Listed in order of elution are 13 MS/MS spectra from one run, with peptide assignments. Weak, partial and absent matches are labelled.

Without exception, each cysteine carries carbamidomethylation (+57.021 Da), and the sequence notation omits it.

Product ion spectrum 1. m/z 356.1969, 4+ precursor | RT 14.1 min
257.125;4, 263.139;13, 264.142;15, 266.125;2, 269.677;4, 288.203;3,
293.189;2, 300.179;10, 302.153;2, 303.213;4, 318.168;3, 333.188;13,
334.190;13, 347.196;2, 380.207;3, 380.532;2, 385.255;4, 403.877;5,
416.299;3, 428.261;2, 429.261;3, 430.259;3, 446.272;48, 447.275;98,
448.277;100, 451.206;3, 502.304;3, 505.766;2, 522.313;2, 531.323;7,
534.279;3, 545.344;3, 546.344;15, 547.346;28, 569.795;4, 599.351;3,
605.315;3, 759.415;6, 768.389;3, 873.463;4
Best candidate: LVAAGHNPMDIKR 90%
Interpreted peaks: 303.213 y2; 416.299 y3; 531.323 y4; 759.415 y6; 380.207 y6++; 873.463 y7; 505.766 y8++; 534.279 y9++; 569.795 y10++; 605.315 y11++; 403.877 y11+++

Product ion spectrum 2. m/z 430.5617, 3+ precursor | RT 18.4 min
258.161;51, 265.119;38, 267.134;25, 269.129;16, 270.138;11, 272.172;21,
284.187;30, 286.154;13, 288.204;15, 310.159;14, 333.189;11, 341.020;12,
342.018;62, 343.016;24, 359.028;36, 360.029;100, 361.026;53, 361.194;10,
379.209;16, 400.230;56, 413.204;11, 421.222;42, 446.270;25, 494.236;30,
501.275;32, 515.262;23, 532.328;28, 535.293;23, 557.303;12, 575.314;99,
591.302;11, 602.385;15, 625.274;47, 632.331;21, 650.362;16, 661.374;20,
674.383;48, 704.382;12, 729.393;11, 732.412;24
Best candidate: FISTHIDSLEK 90%
Interpreted peaks: 591.302 y5; 704.382 y6; 421.222 y7++; 515.262 y9++
Further peaks fit a co-eluting peptide: WVELSAR (2+, m/z 430.74): 286.154 b2; 333.189 y3; 446.270 y4; 575.314 y5; 674.383 y6

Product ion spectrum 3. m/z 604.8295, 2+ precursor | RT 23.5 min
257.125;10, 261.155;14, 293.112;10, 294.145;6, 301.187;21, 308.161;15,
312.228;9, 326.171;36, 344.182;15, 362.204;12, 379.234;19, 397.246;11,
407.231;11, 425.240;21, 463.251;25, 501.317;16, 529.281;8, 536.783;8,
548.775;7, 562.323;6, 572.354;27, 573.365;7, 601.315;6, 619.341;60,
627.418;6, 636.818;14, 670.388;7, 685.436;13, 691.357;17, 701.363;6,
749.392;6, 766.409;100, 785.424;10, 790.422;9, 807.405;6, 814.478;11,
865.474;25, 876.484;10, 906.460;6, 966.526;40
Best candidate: ELTVFGVTTNK 99%
Interpreted peaks: 261.155 y2; 362.204 y3; 463.251 y4; 562.323 y5; 619.341 y6; 766.409 y7; 865.474 y8; 966.526 y9; 344.182 b3; 749.392 y7-NH3; 326.171 b3-H2O; 425.240 b4-H2O

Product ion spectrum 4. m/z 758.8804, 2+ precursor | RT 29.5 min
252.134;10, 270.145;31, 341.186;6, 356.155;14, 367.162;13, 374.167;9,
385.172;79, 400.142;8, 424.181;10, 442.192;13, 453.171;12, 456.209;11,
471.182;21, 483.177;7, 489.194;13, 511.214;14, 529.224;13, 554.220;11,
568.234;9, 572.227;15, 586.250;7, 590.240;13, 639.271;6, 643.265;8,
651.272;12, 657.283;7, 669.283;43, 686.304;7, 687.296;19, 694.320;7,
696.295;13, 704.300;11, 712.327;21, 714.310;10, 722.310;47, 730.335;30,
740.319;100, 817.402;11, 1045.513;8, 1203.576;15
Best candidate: EALGTDIWEHFAK 90%
Interpreted peaks: 817.402 y6; 1045.513 y8; 1203.576 y10

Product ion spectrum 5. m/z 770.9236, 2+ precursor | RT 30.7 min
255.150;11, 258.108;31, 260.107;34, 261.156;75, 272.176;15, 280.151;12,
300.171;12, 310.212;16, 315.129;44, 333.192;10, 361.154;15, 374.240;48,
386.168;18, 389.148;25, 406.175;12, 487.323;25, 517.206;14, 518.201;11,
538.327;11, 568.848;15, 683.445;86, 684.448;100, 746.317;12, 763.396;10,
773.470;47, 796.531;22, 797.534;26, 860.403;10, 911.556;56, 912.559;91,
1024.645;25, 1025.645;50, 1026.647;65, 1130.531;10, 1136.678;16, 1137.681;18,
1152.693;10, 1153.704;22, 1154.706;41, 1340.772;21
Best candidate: MAGEQIDIPVIIGGK 99%
Interpreted peaks: 261.156 y3; 374.240 y4; 487.323 y5; 683.445 y7; 796.531 y8; 911.556 y9; 1024.645 y10; 1152.693 y11; 260.107 b3; 389.148 b4; 517.206 b5; 361.154 a4; 258.108 internal AGE; 310.212 internal IPV; 315.129 internal GEQ; 386.168 internal AGEQ

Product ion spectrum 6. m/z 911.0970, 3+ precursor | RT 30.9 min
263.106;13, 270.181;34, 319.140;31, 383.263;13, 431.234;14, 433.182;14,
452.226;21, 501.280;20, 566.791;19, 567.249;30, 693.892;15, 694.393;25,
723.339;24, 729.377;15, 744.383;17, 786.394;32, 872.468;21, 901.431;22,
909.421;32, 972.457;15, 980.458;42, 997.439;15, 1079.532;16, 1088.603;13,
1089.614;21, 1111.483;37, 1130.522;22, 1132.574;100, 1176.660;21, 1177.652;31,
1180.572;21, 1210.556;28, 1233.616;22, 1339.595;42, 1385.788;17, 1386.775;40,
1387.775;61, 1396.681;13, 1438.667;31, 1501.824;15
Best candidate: NVFQNPGWYTQYTPYQAEIAQGR 60%
Interpreted peaks: 431.234 y4; 872.468 y8; 1132.574 y10; 566.791 y10++; 1233.616 y11; 1396.681 y12
Further peaks fit a co-eluting peptide: IGVIVEVNCETDFVAR (2+, m/z 910.96): 270.181 b3; 383.263 b4; 997.439 y8; 1111.483 y9; 1210.556 y10; 1339.595 y11; 1438.667 y12

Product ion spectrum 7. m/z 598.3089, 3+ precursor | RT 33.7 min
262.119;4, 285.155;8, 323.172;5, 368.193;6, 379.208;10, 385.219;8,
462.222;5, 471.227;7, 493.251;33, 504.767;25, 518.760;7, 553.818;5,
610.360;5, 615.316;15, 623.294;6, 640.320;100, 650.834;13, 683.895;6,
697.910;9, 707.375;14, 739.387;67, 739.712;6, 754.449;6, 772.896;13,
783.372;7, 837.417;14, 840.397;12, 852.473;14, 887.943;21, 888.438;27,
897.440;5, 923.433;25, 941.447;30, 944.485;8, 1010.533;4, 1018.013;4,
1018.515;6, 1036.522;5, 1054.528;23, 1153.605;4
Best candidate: KGAQPDWGTLVFNFGR 99%
Interpreted peaks: 379.208 y3; 493.251 y4; 640.320 y5; 739.387 y6; 852.473 y7; 1010.533 y9; 385.219 b4; 783.372 b7; 840.397 b8; 941.447 b9; 471.227 b9++; 1054.528 b10; 1153.605 b11; 650.834 b12++; 623.294 y5-NH3; 368.193 b4-NH3; 923.433 b9-H2O; 462.222 b9-H2O++; 1036.522 b10-H2O; 518.760 b10-H2O++; 262.119 internal FN

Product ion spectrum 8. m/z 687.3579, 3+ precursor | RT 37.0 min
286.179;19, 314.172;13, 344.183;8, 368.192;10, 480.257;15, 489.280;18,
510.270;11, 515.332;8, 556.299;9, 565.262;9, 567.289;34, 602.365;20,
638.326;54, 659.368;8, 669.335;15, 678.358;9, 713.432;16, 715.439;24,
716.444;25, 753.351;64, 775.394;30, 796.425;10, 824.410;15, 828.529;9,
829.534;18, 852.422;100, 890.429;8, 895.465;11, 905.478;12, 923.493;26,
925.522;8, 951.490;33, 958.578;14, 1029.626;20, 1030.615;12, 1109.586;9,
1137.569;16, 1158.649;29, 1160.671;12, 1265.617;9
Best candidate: TLAPAAQAAGAWVVDASSAFR 90%
Interpreted peaks: 480.257 y4; 567.289 y5; 638.326 y6; 753.351 y7; 852.422 y8; 951.490 y9; 1137.569 y10; 286.179 b3; 923.493 b11; 905.478 b11-H2O; 314.172 internal VVD; 368.192 internal PAAQ; 510.270 internal PAAQAA
Further peaks fit a co-eluting peptide: TLEAEILLSAVGR (2+, m/z 686.40): 344.183 b3; 489.280 y5; 602.365 y6; 828.529 y8

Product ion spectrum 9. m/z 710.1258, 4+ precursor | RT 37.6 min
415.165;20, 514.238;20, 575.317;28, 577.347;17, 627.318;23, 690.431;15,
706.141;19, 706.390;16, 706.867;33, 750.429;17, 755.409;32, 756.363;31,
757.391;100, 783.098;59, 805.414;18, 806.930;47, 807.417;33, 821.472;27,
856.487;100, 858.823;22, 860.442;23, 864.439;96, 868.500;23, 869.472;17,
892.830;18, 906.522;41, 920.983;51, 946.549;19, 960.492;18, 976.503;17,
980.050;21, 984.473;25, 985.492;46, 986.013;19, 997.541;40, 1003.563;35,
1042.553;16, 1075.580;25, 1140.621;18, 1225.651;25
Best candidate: LKPGMEVLELDVTNSAHFPALTDALR 90%
Interpreted peaks: 575.317 y5; 856.487 y8; 1003.563 y9; 1140.621 y10; 706.867 y13++; 757.391 y14++; 806.930 y15++; 864.439 y16++; 920.983 y17++; 985.492 y18++; 755.409 b7; 868.500 b8; 997.541 b9; 1225.651 b11; 976.503 y18-H2O++; 805.414 b15-NH3++; 415.165 internal PGME; 627.318 internal PGMEVL

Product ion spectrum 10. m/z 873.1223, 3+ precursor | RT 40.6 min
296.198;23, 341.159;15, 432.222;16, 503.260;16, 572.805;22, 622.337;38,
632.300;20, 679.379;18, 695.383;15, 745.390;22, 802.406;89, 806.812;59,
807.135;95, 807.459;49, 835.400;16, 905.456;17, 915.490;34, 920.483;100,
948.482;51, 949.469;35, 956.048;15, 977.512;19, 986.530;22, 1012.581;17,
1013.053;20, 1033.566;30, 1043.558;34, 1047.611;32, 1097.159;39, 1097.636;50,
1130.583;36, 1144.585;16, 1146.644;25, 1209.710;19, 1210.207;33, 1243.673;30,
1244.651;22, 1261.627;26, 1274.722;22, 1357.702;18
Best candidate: IRESDAYIPVVLMSGALGLEAGEAR 99%
Interpreted peaks: 432.222 y4; 503.260 y5; 632.300 y6; 745.390 y7; 802.406 y8; 915.490 y9; 986.530 y10; 1043.558 y11; 1130.583 y12; 1261.627 y13; 835.400 b7; 948.482 b8; 572.805 b10++; 1243.673 b11; 622.337 b11++; 920.483 a8; 296.198 internal PVV

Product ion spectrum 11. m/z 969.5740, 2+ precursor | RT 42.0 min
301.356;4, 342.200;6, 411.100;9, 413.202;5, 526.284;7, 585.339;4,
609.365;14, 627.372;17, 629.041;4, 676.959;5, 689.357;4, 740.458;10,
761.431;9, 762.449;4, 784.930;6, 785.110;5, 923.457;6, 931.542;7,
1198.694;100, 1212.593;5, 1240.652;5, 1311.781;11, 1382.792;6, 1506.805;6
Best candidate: TLVELALPGLAVPAAFVTR 90%
Interpreted peaks: 761.431 y7; 931.542 y9; 1198.694 y12; 1311.781 y13; 627.372 b6; 740.458 b7; 609.365 b6-H2O; 342.200 internal LVE

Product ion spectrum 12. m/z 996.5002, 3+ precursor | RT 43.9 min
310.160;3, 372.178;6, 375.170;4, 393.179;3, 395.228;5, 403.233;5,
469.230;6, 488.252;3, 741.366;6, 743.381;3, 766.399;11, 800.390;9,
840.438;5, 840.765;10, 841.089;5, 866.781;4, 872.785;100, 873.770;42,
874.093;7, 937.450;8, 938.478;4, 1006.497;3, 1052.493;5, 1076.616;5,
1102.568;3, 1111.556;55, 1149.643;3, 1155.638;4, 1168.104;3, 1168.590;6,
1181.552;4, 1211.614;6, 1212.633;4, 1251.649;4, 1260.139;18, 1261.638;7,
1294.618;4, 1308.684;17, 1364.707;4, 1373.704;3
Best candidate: LEEPPSLPLTQMLMLLEDHGPQDVER 90%
Interpreted peaks: 403.233 y3; 743.381 y6; 800.390 y7; 937.450 y8; 1052.493 y9; 1294.618 y11; 1006.497 y17++; 1111.556 y19++; 1168.104 y20++; 1211.614 y21++; 1260.139 y22++; 1308.684 y23++; 872.785 y23+++; 372.178 b3; 469.230 b4; 766.399 b7; 395.228 internal PPSL

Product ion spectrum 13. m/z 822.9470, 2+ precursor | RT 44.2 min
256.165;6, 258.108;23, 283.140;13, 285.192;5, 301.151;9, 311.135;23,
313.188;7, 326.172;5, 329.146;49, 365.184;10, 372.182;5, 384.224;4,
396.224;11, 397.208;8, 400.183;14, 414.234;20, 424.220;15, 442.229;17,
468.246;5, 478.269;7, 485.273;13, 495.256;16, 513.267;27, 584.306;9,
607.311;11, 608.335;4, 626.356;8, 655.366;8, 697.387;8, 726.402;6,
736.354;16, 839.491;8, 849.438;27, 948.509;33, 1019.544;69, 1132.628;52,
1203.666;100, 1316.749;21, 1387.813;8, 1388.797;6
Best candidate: EGAAIAIAVLEELMSK 99%
Interpreted peaks: 365.184 y3; 478.269 y4; 607.311 y5; 736.354 y6; 849.438 y7; 948.509 y8; 1019.544 y9; 1132.628 y10; 1203.666 y11; 1316.749 y12; 258.108 b3; 329.146 b4; 442.229 b5; 513.267 b6; 626.356 b7; 697.387 b8; 311.135 b4-H2O; 424.220 b5-H2O; 495.256 b6-H2O; 608.335 b7-H2O; 301.151 a4; 414.234 a5; 485.273 a6; 256.165 internal AAI; 313.188 internal GAAI

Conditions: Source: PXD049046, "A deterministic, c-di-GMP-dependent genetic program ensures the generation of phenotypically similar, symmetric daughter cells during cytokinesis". The biological material was derived from Myxococcus xanthus. The study asks how the diguanylate cyclase DmxA is recruited to the cell division site in Myxococcus xanthus and how its cytokinesis-timed c-di-GMP burst yields phenotypically similar daughter cells. Proximity labelling with miniTurbo-tagged baits (DmxA, FtsK) versus an sfGFP-miniTurbo control was used in cephalexin-treated cells to find divisome partners. Experimental condition: material: cells; treatment: biotin 100 µM and cephalexin 35 µg/ml; time: 4 h; medium: 1% CTT liquid medium; extract: streptavidin enrichment of biotinylated proteins, on-bead tryptic digest. Enzyme used for proteolysis: trypsin. Note that the data were acquired on Orbitrap Exploris 480 with HCD fragmentation.